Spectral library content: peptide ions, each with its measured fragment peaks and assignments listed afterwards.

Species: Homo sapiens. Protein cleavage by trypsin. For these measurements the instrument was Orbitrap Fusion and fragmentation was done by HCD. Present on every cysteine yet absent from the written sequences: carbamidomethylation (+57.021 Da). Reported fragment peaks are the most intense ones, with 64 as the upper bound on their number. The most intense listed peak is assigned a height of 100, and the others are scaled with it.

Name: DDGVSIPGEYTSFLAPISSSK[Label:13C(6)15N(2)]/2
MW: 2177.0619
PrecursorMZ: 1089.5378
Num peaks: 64
120.081 22 immonium F
129.102 20 int. GV-CO
136.075 17 immonium Y
157.096 7 int. GV
159.091 14
169.133 8
173.128 6 int. SI-CO
173.428 8
183.112 6 int. SI-H2O
183.148 10
187.107 8 int. VS
199.070 6
201.122 8 int. SI
226.119 8 int. GVS-H2O
231.060 19 b2
242.158 7 y2
244.128 12 int. GVS
272.124 12 int. DGV
280.166 9 int. SIP-H2O
281.112 12
284.124 25 int. PGE
288.082 45 b3
298.175 13 int. SIP
323.135 8
341.145 16
357.104 20
359.156 28 a4
387.152 25 b4
413.165 10
416.223 20 y4
427.222 7
428.175 10
447.188 19 int. PGEY
453.162 11
454.221 6
455.217 13
456.170 47 b5-H2O
470.187 42
474.182 23 b5
524.246 9
530.221 14
541.260 14
551.241 7
559.276 11
569.254 13 b6-H2O
587.280 7
622.373 12
626.361 100 y6
628.364 8
697.398 52 y7
796.407 34 y15^2+
810.479 26 y8
867.428 8
895.418 20
927.465 6
948.457 13
957.549 17 y9
966.455 30
1044.578 19 y10
1145.634 16 y11
1308.701 13 y12
1591.810 71 y15
1592.818 85 y15 13C
1642.170 8
Posterior probability: 99%

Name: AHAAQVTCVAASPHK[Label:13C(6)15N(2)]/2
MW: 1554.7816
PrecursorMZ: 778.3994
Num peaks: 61
132.654 2
137.083 2
141.573 4
141.690 6
141.732 3
152.924 3
162.518 3
162.662 4
166.060 5
173.454 7
181.107 10 a2
192.076 9
209.103 57 b2
235.118 6 int. PH
240.944 4
253.129 3
262.130 5 b3-H2O
280.140 37 b3
292.185 4 y2
296.714 3
308.135 4
351.175 15 b4
353.181 15
353.226 3
371.225 5 y3-H2O
379.476 3
389.241 19 y3
393.604 3
393.738 4
476.270 13 y4
479.237 14 b5
547.312 5 y5
550.312 6 a6
578.306 9 b6
613.314 10
618.344 10 y6
664.348 10
672.358 8
678.361 4
679.350 4 b7
680.867 20
681.370 100
717.413 5 y7
742.375 5
742.879 11 y14^2+
760.880 13
761.371 4
769.389 6 precursor-H2O^2+
877.436 5 y8
978.493 33 y9
985.523 4
1009.554 16
1036.485 4
1077.569 20 y10
1167.550 7 b12
1187.582 4
1205.618 15 y11
1275.170 5
1275.585 4
1276.658 26 y12
1347.697 34 y13
Posterior probability: 99%